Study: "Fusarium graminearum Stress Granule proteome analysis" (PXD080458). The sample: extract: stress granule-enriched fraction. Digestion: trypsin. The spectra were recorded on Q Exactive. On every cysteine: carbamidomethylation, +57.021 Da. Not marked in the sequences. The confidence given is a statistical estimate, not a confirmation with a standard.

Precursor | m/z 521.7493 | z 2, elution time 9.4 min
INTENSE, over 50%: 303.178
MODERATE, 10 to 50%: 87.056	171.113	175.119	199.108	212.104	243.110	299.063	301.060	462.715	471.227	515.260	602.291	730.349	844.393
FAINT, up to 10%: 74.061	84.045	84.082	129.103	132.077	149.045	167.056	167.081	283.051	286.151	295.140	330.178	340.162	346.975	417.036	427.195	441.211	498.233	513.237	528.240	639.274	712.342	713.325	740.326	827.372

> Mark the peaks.
175.119 -> y1 +R, 303.178 -> y2 +Q, 515.260 -> y4 +PD, 602.291 -> y5 +S, 730.349 -> y6 +Q, 844.393 -> y7 +N, 471.227 -> y8²⁺ +P, 199.108 -> b2 +TP, 441.211 -> b4 +NQ, 528.240 -> b5 +S, 740.326 -> b7 +PD, 286.151 -> y2-NH3, 498.233 -> y4-NH3, 712.342 -> y6-H2O, 713.325 -> y6-NH3, 827.372 -> y7-NH3, 462.715 -> y8-NH3²⁺, 295.140 -> b3-H2O, 74.061 -> a1, 171.113 -> a2, 513.237 -> p-NH3²⁺, 212.104 -> internal PN, 243.110 -> internal NQ, 340.162 -> internal PNQ, 427.195 -> internal PNQS, 639.274 -> internal PNQSPD, 84.045 -> Imm-Q-NH3, 87.056 -> Imm-N

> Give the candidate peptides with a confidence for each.
* TPNQSPDQR (prob. 0.99)

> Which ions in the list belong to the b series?
b2, b4, b5 and b7.

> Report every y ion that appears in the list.
y1, y2, y4, y5, y6, y7 and y8.

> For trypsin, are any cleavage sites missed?
None.